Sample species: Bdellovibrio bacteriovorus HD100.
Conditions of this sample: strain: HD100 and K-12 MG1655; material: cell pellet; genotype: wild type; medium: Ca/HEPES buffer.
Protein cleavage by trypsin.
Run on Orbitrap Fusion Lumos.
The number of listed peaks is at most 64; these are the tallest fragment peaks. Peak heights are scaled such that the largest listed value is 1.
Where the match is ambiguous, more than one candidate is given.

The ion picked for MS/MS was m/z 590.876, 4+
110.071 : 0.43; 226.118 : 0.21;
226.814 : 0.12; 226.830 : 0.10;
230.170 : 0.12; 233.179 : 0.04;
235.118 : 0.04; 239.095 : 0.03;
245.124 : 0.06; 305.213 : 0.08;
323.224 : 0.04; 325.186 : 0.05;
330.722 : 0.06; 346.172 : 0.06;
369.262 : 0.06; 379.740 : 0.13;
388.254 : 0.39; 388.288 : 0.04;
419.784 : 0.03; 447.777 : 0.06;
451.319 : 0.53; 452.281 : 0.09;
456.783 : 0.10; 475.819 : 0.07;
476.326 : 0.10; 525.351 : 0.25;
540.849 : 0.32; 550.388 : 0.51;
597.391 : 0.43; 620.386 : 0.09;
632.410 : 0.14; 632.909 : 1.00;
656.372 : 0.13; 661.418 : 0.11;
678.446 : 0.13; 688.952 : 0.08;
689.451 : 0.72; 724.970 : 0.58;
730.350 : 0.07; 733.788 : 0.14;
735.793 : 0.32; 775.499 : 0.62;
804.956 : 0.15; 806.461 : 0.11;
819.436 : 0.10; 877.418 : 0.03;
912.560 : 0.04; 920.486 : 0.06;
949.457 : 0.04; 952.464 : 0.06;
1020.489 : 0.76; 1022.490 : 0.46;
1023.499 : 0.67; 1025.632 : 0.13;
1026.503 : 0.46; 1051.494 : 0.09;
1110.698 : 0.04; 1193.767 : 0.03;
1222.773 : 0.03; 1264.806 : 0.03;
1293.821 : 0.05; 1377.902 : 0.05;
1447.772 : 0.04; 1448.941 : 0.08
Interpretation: (+304.21)-K(+304.21)TIEIALAHPQVK(+304.21)
ID confidence: near certain, 99%
Lower-ranked matches: -
Molecular formula: C90[13C]21H189N21[15N]6O27; Calculated mass: 2359.4773 Da; Intensity explained: 56%; Bond coverage: 12 of 12; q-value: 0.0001; Source protein: Putative disulphide-isomerase (Bd1341, Q6MNB8); Protein's organism: Bdellovibrio bacteriovorus
Fragment assignments: 632.91 -> b6++, 689.45 -> b7++, 775.50 -> y4, 724.97 -> b8++, 451.32 -> y1, 550.39 -> y2, 597.39 -> b5++, 110.07 -> imm. H, 388.25 -> y4++, 540.85 -> b4++, 226.12 -> internal PQ, 678.45 -> y3, 379.74 -> y4-NH3++, 661.42 -> y3-NH3, 476.33 -> b3++, 456.78 -> y5++, 1448.94 -> b8, 305.21 -> intact tag, 369.26 -> b1++, 325.19 -> internal PQV, 1377.90 -> b7, 235.12 -> internal HP, 912.56 -> y5, 419.78 -> b2++, 1264.81 -> b6, 1193.77 -> b5
Likely interfering peptide: (+304.21)-FFGYTSR [z=2] - 656.37 -> b3, 730.35 -> y6, 819.44 -> b4, 920.49 -> b5